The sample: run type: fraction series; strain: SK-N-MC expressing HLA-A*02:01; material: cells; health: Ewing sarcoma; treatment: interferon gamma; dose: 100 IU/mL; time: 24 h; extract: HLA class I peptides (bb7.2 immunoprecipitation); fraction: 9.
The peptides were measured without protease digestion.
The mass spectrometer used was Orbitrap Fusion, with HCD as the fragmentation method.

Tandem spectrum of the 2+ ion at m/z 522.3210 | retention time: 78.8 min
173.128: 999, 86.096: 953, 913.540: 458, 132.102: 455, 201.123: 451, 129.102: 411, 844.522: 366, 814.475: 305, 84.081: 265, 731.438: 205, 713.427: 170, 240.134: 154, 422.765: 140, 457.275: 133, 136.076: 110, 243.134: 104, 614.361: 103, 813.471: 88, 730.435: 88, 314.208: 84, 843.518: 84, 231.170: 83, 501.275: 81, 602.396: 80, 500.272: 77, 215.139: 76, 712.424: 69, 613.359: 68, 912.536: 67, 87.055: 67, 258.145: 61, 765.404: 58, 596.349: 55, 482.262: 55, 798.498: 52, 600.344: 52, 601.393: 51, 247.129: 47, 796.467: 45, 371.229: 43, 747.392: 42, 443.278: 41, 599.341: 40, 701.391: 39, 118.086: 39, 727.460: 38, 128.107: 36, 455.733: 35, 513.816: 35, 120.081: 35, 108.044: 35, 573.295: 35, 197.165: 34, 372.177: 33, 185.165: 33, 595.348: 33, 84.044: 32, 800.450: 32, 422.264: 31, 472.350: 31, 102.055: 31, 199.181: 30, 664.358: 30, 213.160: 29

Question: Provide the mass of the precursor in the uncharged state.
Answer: The expression (m/z − 1.00728) × 2 evaluates to 1042.627 Da.

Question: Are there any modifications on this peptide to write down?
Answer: No, none.

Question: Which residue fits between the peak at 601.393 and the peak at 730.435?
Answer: Here the gap is 129.042, a match for glutamate (E) with its residue mass of 129.043.

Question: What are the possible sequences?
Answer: SLLEEKLVL (99%)

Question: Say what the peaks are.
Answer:
132.102: y1
231.170: y2
472.350: y4
601.393: y5
730.435: y6
843.518: y7
422.264: y7^2
201.123: b2
314.208: b3
813.471: b7
912.536: b8
213.160: y2-18
712.424: y6-18
173.128: a2
215.139: internal-LE-28
240.134: internal-EK-18
243.134: internal-LE
258.145: internal-EK
371.229: internal-EKL
372.177: internal-LEE
500.272: internal-LEEK
84.044: imm E-18
84.081: imm K-17
86.096: imm L/I
102.055: imm E

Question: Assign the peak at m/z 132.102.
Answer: m/z 132.102, ion y1, the last residue (L), charge 1+.

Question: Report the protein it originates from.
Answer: Biorientation of chromosomes in cell division protein 1-like 1 (BOD1L1, Q8NFC6), residues 902 to 910.